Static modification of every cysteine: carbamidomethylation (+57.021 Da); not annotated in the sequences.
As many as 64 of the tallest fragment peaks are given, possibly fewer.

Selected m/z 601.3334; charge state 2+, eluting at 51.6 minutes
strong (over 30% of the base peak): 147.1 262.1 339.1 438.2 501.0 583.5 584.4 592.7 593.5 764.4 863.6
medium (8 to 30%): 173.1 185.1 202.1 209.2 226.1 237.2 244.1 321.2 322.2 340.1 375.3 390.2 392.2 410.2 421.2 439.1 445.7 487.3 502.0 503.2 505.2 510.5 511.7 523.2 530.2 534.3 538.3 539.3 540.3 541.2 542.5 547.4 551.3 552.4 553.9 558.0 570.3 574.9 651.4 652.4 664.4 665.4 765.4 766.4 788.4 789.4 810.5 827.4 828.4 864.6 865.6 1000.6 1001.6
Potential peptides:
1. SNHVLIYLDK | 0.99
Mods: none
Molecular formula: C55H88N14O16
Precursor neutral mass: 1200.652 Da
Termini: one end was not made by the enzyme
Assignments: 147.1 [y1], 185.1 [b2-NH3], 202.1 [b2], 244.1 [y2-H2O], 262.1 [y2], 321.2 [b3-H2O], 339.1 [b3], 375.3 [y3], 410.2 [a4], 421.2 [b4-NH3], 438.2 [b4], 439.1 [b4 13C], 501.0 [y8++], 534.3 [b5-NH3], 538.3 [y4], 551.3 [b5], 558.0 [y9++], 592.7 [parent-H2O++], 651.4 [y5], 664.4 [b6], 665.4 [b6 13C], 764.4 [y6], 765.4 [y6 13C], 810.5 [b7-NH3], 827.4 [b7], 863.6 [y7], 864.6 [y7 13C], 1000.6 [y8], 1001.6 [y8 13C]

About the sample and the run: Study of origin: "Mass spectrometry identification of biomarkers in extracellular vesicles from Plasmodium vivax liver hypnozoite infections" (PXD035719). Sample conditions: material: plasma extracellular vesicles. For digestion, trypsin was used. Recorded with HCD fragmentation (instrument: Orbitrap Fusion Lumos). Expect fragment mass errors of up to 0.5 m/z.